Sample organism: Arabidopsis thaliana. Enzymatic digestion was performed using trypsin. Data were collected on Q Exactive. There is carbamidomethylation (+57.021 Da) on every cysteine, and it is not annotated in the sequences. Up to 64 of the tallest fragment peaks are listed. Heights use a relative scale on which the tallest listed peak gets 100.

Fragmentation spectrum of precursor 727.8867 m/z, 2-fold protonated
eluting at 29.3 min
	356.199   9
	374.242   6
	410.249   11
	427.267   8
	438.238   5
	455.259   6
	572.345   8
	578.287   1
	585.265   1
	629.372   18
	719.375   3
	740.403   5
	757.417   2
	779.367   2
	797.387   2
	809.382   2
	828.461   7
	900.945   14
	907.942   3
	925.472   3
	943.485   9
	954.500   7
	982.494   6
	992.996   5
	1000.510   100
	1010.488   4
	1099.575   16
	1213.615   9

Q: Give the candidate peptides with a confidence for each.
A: LGANVGS[+27.9949]AQGPTGLGK
ID confidence: high

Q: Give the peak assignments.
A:
  356.199 b4
  374.242 y4
  427.267 a5
  438.238 b5-NH3
  455.259 b5
  572.345 y6
  629.372 y7
  719.375 precursor-NH3(2+)
  740.403 y8-NH3
  757.417 y8
  809.382 b9-NH3
  828.461 y9
  925.472 y10-H2O
  943.485 y10
  982.494 y11-H2O
  1000.510 y11
  1099.575 y12
  1213.615 y13

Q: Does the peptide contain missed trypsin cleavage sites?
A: Count: 0.

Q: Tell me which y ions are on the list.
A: y4, y6, y7, y8, y9, y10, y11, y12 and y13.